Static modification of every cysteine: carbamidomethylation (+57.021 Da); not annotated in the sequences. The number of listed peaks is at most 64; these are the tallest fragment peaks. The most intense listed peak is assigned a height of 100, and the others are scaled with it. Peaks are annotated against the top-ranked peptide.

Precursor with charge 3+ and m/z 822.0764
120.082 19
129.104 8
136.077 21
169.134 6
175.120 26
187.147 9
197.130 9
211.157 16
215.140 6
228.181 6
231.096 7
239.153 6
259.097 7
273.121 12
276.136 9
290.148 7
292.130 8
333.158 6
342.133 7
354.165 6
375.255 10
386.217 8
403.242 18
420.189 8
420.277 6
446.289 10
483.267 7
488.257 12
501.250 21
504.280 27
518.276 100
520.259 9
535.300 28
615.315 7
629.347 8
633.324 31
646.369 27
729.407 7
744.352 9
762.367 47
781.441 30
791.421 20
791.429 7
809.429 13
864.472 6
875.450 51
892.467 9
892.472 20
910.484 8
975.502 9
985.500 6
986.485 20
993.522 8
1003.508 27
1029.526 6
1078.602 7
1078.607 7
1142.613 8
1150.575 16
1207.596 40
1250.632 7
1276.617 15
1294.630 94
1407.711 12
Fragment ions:
175.120,y1+
290.148,y2+
504.280,y4+
633.324,y5+
762.367,y6+
875.450,y7+
1003.508,y8+
1150.575,y9+
1207.596,y10+
1294.630,y11+
1407.711,y12+
403.242,b3+
518.276,b4+
646.369,b5+
809.429,b6+
273.121,y2-NH3+
615.315,y5-H2O+
744.352,y6-H2O+
985.500,y8-H2O+
986.485,y8-NH3+
1276.617,y11-H2O+
239.153,b2-NH3+
386.217,b3-NH3+
501.250,b4-NH3+
629.347,b5-NH3+
791.421,b6-H2O+
892.472,b7-CH4SO+
993.522,b8-CH4SO+
520.259,b8-H2O++
228.181,a2+
375.255,a3+
781.441,a6+
197.130,int. TI-H2O
215.140,int. TI
276.136,int. FQ
292.130,int. SGF
333.158,int. GFQ
420.189,int. SGFQ
120.082,F immonium
136.077,Y immonium
Candidate: RVFDKYM(+15.99)TISGFQIEETIDR [98%]
Mass error: -1.2 ppm | Cleavages seen: 15 of 19 | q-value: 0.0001 | Protein match: Annexin (ANXA5, G1TED6) | Taxon: Oryctolagus cuniculus | Observed mass: 2463.207 Da | Order taken from the database: R1-F3, M7-T8, T17-I18

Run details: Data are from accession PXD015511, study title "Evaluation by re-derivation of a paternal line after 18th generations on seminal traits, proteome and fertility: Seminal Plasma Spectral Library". This one is from Oryctolagus cuniculus. The study asks whether 18 generations of selection for daily weight gain in a paternal rabbit line changed semen traits, the seminal plasma and sperm proteome, and fertility, by comparing two groups re-derived from vitrified embryos. These runs form a spectral library: a pool of seminal plasma from both groups, split into gel slices and run in data-dependent mode to support later SWATH quantification. Pooled seminal plasma was resolved by 1D SDS-PAGE into 5 slices, in-gel trypsin digested, and analysed by nano-LC (C18, 30 min gradient) on a TripleTOF 5600 in data-dependent acquisition for a spectral library. Sample conditions: strain: paternal line R; material: seminal plasma; extract: 1D SDS-PAGE gel slices, in-gel trypsin digest. Digestion protease: trypsin. MS/MS acquired on TripleTOF 5600.